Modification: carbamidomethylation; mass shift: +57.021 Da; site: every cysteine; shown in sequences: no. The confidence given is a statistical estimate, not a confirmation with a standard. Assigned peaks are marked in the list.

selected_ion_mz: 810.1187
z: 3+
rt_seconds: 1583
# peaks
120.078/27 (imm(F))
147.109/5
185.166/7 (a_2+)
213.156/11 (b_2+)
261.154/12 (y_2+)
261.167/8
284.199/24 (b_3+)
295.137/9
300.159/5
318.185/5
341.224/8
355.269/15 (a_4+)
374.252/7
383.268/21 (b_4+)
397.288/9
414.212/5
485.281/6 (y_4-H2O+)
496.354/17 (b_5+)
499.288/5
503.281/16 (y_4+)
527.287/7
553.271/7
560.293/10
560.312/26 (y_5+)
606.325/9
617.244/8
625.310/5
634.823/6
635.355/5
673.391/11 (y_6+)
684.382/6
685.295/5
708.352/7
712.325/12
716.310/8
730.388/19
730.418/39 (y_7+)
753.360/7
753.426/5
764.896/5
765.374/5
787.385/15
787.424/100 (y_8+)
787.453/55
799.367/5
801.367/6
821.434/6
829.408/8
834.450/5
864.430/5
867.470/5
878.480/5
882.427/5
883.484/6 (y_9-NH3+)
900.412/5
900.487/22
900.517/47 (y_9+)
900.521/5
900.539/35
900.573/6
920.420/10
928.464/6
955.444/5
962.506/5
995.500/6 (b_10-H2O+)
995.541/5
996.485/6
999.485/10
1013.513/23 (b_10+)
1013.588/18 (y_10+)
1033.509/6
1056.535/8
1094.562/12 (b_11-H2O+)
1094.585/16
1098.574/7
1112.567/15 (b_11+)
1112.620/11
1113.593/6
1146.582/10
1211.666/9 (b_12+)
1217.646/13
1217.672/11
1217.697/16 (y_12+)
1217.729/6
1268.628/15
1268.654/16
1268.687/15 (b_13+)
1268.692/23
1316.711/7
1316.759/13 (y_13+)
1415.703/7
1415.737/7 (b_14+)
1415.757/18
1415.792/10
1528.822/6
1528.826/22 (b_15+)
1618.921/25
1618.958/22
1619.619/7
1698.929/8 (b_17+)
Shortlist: {"VLAVIGDEDTVVGFLLGGIGELNK": "almost certain, 99%"}
Calculated monoisotopic mass: 2427.3261 Da; Precursor error: +3.4 ppm; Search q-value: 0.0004; Observed mass: 2427.334 Da

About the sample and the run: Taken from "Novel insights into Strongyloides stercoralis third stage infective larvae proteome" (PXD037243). Organism: Strongyloides stercoralis. Conditions of this sample: material: infective third-stage larvae (iL3); time: 3 days agar plate culture; extract: RapiGest SF in TEAB lysate, tryptic digest. The proteins were cleaved with trypsin. The mass spectrometer used for acquisition was TripleTOF 5600.